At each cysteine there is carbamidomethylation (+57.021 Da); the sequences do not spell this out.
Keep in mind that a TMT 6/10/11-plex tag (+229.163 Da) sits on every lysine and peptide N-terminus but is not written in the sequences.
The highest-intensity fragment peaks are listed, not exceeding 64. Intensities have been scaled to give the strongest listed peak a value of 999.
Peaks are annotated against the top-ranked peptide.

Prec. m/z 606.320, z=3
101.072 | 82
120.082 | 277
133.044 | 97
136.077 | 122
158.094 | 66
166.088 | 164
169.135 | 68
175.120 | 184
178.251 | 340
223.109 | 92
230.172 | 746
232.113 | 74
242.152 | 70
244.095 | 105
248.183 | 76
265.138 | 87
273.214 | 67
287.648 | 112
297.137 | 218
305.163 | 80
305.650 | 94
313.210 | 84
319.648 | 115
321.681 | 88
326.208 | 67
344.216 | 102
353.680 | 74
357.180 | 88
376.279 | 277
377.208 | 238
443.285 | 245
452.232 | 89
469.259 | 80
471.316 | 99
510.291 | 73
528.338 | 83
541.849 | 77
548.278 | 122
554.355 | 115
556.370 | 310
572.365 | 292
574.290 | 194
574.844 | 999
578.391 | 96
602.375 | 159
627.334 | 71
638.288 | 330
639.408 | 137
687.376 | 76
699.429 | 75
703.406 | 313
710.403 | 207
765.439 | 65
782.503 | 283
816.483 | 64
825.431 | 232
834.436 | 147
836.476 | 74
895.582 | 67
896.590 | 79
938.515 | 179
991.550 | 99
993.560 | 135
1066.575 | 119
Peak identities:
175.120: y1 +R
469.259: y3 +FF
710.403: y5 +QI
825.431: y6 +D
938.515: y7 +L
1066.575: y8 +Q
377.208: b1 +M(ox)
638.288: b3 +M(ox)N
158.094: y1-NH3
305.163: y2-NH3
452.232: y3-NH3
574.290: b3-CH4SO
687.376: b4-CH4SO
357.180: internal QLD
101.072: imm(Q)
120.082: imm(F)
230.172: cleaved tag
Assignment: M(ox)M(ox)NLQLDQIFFR (high, 99%)
Modified residues: oxidation on M1 and oxidation on M2 | Formula: C78[13C]4H130N19[15N]O22S2 | Protein match: Polyprenyl synthetase (DSY0159, Q251U4) | Position in protein: 1-12 | Species: Desulfitobacterium hafniense | Neutral mass: 1815.938 Da | Residues whose order the peaks leave open: M2-N3, Q8-I9

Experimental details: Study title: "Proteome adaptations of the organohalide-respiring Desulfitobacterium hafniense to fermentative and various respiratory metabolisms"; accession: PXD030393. This sample is of Desulfitobacterium hafniense DCB-2 origin. Conditions of this sample: strain: DCB-2; material: cells; extract: OFF-Gel peptide fraction; fraction: 07. Proteolysis: trypsin. The measurements used Orbitrap Fusion Lumos as the mass spectrometer and HCD for fragmentation.